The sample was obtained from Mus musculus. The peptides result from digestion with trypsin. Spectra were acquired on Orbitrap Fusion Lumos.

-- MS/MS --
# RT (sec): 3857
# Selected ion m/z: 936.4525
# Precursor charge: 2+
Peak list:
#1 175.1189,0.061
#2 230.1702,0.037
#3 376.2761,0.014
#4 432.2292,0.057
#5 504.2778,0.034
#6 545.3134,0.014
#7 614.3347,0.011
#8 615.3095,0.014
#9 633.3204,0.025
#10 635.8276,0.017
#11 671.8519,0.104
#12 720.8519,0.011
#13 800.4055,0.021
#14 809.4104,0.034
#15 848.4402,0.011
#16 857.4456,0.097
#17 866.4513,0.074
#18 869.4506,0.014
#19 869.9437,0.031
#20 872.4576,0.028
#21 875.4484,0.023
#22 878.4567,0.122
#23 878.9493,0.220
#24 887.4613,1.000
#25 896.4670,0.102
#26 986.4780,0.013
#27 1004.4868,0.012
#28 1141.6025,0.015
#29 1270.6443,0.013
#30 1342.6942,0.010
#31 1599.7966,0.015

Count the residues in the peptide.
Residues: 13.

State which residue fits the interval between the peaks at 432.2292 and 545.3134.
Spacing 113.0842 -> leucine or isoleucine (L/I), residue mass 113.0841.

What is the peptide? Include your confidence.
[TMT6plex]-SDLS[Phospho]RELEEISER
P(correct): 0.99
Other candidates: none in contention

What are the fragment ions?
y1 = 175.1189 | intact tag = 230.1702 | b2 = 432.2292 | y4 = 504.2778 | b3 = 545.3134 | b4-H3PO4 = 614.3347 | y5-H2O = 615.3095 | y5 = 633.3204 | b9-H3PO4²⁺ = 635.8276 | y11-H3PO4²⁺ = 671.8519 | b12-H3PO4²⁺ = 800.4055 | y7 = 875.4484 | precursor-H3PO4²⁺ = 887.4613 | y8-H2O = 986.4780 | y8 = 1004.4868 | b8-H3PO4 = 1141.6025 | b9-H3PO4 = 1270.6443 | y11-H3PO4 = 1342.6942 | b12-H3PO4 = 1599.7966